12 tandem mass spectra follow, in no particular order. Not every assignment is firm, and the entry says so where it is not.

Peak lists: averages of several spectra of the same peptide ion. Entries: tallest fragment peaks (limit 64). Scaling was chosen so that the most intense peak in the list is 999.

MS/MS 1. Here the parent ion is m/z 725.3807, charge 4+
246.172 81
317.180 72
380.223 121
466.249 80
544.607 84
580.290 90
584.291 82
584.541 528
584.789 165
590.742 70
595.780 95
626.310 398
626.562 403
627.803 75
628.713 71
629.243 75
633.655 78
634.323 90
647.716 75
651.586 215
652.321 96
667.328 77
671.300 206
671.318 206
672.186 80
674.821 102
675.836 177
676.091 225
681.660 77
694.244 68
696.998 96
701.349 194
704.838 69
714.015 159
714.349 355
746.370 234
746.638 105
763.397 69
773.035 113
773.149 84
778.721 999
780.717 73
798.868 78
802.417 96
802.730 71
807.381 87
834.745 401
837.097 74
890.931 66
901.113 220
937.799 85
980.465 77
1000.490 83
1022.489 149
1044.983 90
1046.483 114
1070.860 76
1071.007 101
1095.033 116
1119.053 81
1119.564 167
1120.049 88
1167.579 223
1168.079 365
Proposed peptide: VVPTPAPPPPPHVHQHDHGVVVQDDVK (fairly high)
Calculated mass: 2897.4937 Da | Share of listed intensity explained: 38%
Marked peaks: y(2) 246.172, y(25)^4 675.836, y(25)^4 M+1 676.091, y(18)^3 681.660, y(19)^3 714.015, y(19)^3 M+1 714.349, y(20)^3 746.370, y(21)^3 778.721, y(7) 802.417, y(23)^3 834.745, y(20)^2 1119.053, y(20)^2 M+1 1119.564, y(20)^2 M+2 1120.049, y(21)^2 1167.579, y(21)^2 M+1 1168.079

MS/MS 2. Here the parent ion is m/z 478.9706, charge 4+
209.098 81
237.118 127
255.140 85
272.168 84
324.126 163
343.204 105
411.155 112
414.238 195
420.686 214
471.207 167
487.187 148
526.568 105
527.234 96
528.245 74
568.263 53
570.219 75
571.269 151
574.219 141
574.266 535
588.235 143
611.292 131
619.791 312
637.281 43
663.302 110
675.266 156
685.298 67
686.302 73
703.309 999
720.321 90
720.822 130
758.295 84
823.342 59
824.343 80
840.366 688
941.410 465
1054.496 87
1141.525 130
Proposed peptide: TYAHDSPSLTHEC(cam)AAPR (high)
Calculated mass: 1911.8534 Da | Share of listed intensity explained: 87%
Marked peaks: internal AH 209.098, a(2) 237.118, y(2)-NH3 255.140, y(2) 272.168, internal AHD 324.126, y(3) 343.204, internal AHDS 411.155, y(4) 414.238, y(7)^2 420.686, y(8)^2 471.207, internal YAHD 487.187, y(14)^3 526.568, b(5)-H2O 570.219, y(10)^2 571.269, y(5) 574.266, b(5) 588.235, y(11)^2 619.791, y(12)^2 663.302, b(6) 675.266, y(6)-H2O 685.298, y(6) 703.309, y(13)^2 720.822, y(7)-NH3 823.342, y(7) 840.366, y(8) 941.410, y(9) 1054.496, y(10) 1141.525

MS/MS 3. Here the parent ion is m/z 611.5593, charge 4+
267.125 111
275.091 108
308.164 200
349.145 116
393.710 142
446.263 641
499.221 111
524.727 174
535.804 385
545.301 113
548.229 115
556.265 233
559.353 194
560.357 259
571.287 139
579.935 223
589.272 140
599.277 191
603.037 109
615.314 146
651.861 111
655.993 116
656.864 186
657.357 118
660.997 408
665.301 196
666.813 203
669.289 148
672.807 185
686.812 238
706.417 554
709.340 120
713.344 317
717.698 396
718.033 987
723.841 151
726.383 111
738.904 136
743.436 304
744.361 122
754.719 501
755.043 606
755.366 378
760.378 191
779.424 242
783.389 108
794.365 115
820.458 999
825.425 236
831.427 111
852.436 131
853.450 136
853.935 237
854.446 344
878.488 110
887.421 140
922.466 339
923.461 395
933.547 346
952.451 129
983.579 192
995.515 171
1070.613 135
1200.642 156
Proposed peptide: YQ(deam)GLHHGSSYLEHLNFLSAIR (high)
Calculated mass: 2442.2080 Da | Share of listed intensity explained: 46%
Marked peaks: internal GLH 308.164, y(4) 446.263, y(9)^2 535.804, y(5) 559.353, b(15)^3 579.935, y(16)^3 615.314, y(11)^2 656.864, y(11)^2 M+1 657.357, y(17)^3 660.997, y(6) 706.417, y(19)^3 717.698, y(19)^3 M+1 718.033, y(7) 820.458, y(14)^2 825.425, y(15)^2 853.935, y(15)^2 M+1 854.446, y(16)^2 922.466, y(8) 933.547, y(9) 1070.613

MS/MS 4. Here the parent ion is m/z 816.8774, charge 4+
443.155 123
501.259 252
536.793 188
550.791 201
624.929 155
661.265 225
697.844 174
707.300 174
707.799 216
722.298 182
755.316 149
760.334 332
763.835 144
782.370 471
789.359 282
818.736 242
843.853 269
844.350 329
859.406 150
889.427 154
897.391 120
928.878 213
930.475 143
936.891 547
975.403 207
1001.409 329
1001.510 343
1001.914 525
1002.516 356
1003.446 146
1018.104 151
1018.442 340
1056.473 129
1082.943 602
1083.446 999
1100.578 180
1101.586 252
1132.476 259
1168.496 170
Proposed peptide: VLKPGQC(cam)FAVYEWC(cam)ITDHYDPNN(deam)ATHK (low) / VLKPGQC(cam)FAVYEWC(cam)ITDHYDPN(deam)NATHK (low)
Localization is not certain.
Marked peaks for the first candidate: b(9)^2 501.259, b(10)^2 550.791, y(15)^3 624.929, internal PGQC(cam)FA 661.265, y(12)^2 707.300, y(12)^2 M+1 707.799, y(17)^3 722.298, y(18)^3 755.316, y(13)^2 763.835, y(7) 782.370, y(14)^2 843.853, y(14)^2 M+1 844.350, y(8) 897.391, b(8) 930.475, y(15)^2 936.891, y(24)^3 975.403, y(16)^2 1001.409, b(9) 1001.510, y(16)^2 M+1 1001.914, b(9) M+1 1002.516, y(25)^3 1018.104, y(25)^3 M+1 1018.442, y(17)^2 1082.943, y(17)^2 M+1 1083.446, b(10) 1100.578, y(18)^2 1132.476

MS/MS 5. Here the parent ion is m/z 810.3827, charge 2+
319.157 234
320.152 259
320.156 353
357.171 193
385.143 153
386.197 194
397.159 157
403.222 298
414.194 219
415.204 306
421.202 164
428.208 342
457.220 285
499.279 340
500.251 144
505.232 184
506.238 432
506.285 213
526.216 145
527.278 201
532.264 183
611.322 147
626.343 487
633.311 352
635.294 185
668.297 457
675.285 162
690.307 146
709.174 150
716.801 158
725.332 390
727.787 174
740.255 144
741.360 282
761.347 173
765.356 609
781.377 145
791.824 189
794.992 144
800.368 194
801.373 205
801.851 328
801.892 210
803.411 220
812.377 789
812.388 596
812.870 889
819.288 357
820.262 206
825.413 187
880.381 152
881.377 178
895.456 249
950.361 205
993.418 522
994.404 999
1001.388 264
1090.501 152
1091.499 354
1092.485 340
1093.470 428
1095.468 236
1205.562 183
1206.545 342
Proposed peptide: VANELVDN(deam)MTELDR (high)
Calculated mass: 1618.7509 Da | Share of listed intensity explained: 37%
Marked peaks: internal NEL 357.171, y(3)-NH3 386.197, b(4)-NH3 397.159, y(3) 403.222, b(4) 414.194, internal ANEL 428.208, internal ELVD 457.220, a(5) 499.279, b(5) 527.278, y(4) 532.264, b(6) 626.343, y(5) 633.311, y(11)^2 668.297, y(12)-NH3^2 716.801, y(12)^2 725.332, b(7) 741.360, parent-H2O^2 801.373, parent-NH3^2 801.851, y(8) 994.404, y(9) 1093.470, y(10) 1206.545

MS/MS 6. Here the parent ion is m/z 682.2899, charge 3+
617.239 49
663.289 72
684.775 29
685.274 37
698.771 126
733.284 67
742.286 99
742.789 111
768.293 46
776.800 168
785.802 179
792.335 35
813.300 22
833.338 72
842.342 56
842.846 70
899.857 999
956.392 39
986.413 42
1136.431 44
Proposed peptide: VHDDC(cam)SVGHEPYSSLDID (high)
Calculated mass: 2043.8480 Da | Share of listed intensity explained: 92%
Marked peaks: b(11)^2 617.239, internal PYSSLD 663.289, b(12)^2 698.771, b(13)-H2O^2 733.284, b(13)^2 742.286, b(13)^2 M+1 742.789, b(14)-H2O^2 776.800, b(14)^2 785.802, b(7) 813.300, b(15)-H2O^2 833.338, b(15)^2 842.342, b(15)^2 M+1 842.846, b(16)^2 899.857, b(17)^2 956.392, b(10) 1136.431

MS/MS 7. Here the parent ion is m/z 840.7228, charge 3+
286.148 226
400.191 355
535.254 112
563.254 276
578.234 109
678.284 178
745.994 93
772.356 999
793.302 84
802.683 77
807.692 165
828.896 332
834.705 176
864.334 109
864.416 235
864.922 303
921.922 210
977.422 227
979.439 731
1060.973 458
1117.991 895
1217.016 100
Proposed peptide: VWNYDDALPVNSYQNHNLSDR (fairly high)
Calculated mass: 2519.1466 Da | Share of listed intensity explained: 94%
Marked peaks: b(2) 286.148, b(3) 400.191, a(4) 535.254, b(4) 563.254, b(5) 678.284, y(13)^2 772.356, b(6) 793.302, y(20)^3 807.692, y(14)^2 828.896, parent-H2O^3 834.705, b(7) 864.334, y(15)^2 864.416, y(15)^2 M+1 864.922, y(16)^2 921.922, b(8) 977.422, y(17)^2 979.439, y(18)^2 1060.973, y(19)^2 1117.991

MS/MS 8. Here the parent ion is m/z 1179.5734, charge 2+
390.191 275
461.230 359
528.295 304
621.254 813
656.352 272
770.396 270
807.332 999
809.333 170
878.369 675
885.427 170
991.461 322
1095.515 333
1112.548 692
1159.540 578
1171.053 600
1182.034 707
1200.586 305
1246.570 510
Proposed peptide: VIDSLQNNEVSPALAWC(cam)AENK (high)
Calculated mass: 2357.1322 Da | Share of listed intensity explained: 84%
Marked peaks: y(3) 390.191, y(4) 461.230, b(5) 528.295, y(5) 621.254, b(6) 656.352, b(7) 770.396, y(6) 807.332, y(7) 878.369, y(8) 991.461, b(10)-NH3 1095.515, b(10) 1112.548, y(10) 1159.540, parent-NH3^2 1171.053, y(11) 1246.570

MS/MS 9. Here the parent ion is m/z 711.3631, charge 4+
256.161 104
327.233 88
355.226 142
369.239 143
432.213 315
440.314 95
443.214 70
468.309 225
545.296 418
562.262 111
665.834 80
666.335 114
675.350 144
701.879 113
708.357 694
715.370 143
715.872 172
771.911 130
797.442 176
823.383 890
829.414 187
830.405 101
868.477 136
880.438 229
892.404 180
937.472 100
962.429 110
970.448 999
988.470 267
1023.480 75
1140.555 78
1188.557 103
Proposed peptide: VGVVLSGGQAPGGHNVIC(cam)GIFDYLQER (high)
Calculated mass: 2841.4232 Da | Share of listed intensity explained: 80%
Marked peaks: b(3) 256.161, a(4) 327.233, b(4) 355.226, internal GVVL 369.239, y(3) 432.213, a(5) 440.314, b(5) 468.309, y(4) 545.296, y(9)-NH3^2 562.262, b(15)^2 665.834, b(15)^2 M+1 666.335, y(5) 708.357, b(16)^2 715.370, b(16)^2 M+1 715.872, b(17)^2 771.911, b(9) 797.442, y(6) 823.383, b(10) 868.477, b(19)^2 880.438, y(7) 970.448, y(18)^2 1023.480, y(9) 1140.555

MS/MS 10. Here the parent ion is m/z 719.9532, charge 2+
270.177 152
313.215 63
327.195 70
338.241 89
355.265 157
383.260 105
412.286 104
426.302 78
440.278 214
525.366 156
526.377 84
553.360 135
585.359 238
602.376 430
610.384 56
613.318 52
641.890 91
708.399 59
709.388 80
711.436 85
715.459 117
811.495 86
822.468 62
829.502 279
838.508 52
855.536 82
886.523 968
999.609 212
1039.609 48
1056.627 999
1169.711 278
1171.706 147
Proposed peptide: VGIIGLGNIGTLIAK (high)
Calculated mass: 1437.8919 Da | Share of listed intensity explained: 88%
Marked peaks: b(3) 270.177, y(3)-H2O 313.215, a(4) 355.265, b(4) 383.260, a(5) 412.286, y(4)-H2O 426.302, b(5) 440.278, a(6) 525.366, a(6) M+1 526.377, b(6) 553.360, y(12)^2 585.359, y(6) 602.376, b(7) 610.384, y(13)^2 641.890, parent-NH3^2 711.436, y(7) 715.459, y(8)-H2O 811.495, y(8) 829.502, y(9) 886.523, y(10) 999.609, y(11)-NH3 1039.609, y(11) 1056.627, y(12) 1169.711

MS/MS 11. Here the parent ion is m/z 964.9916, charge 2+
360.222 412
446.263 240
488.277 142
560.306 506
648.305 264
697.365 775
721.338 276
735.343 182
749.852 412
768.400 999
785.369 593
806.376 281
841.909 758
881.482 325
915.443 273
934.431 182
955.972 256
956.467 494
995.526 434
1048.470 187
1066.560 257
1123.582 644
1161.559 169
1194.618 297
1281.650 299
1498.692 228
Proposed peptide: VFLAGC(cam)SAGANIAHNTAVR (high)
Calculated mass: 1927.9687 Da | Share of listed intensity explained: 100%
Marked peaks: b(3) 360.222, y(4) 446.263, b(5) 488.277, y(5) 560.306, b(6) 648.305, y(6) 697.365, y(14)^2 721.338, b(7) 735.343, y(15)^2 749.852, y(7) 768.400, y(16)^2 785.369, b(8) 806.376, y(17)^2 841.909, y(8) 881.482, y(18)^2 915.443, b(10) 934.431, parent-H2O^2 955.972, parent-NH3^2 956.467, y(9) 995.526, b(11) 1048.470, y(10) 1066.560, y(11) 1123.582, b(12) 1161.559, y(12) 1194.618, y(13) 1281.650, y(15) 1498.692

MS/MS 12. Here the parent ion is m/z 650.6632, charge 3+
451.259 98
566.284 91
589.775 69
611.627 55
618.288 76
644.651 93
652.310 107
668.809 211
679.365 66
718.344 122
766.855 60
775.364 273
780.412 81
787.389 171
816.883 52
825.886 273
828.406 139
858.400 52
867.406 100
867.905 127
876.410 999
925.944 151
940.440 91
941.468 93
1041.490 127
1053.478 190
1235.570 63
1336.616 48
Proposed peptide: VVTTNVTGHTC(cam)TIDIYR (high)
Calculated mass: 1948.9677 Da | Share of listed intensity explained: 80%
Marked peaks: y(3) 451.259, y(4) 566.284, y(9)^2 589.775, y(10)^2 618.288, parent-H2O^3 644.651, y(11)^2 668.809, y(5) 679.365, y(12)^2 718.344, y(13)-NH3^2 766.855, y(13)^2 775.364, y(6) 780.412, y(14)-H2O^2 816.883, y(14)^2 825.886, y(15)-H2O^2 867.406, y(15)-NH3^2 867.905, y(15)^2 876.410, y(16)^2 925.944, y(7) 940.440, y(8) 1041.490, y(10) 1235.570, y(11) 1336.616

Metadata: The sample comes from Zea mays. Peptide fragmentation: CID.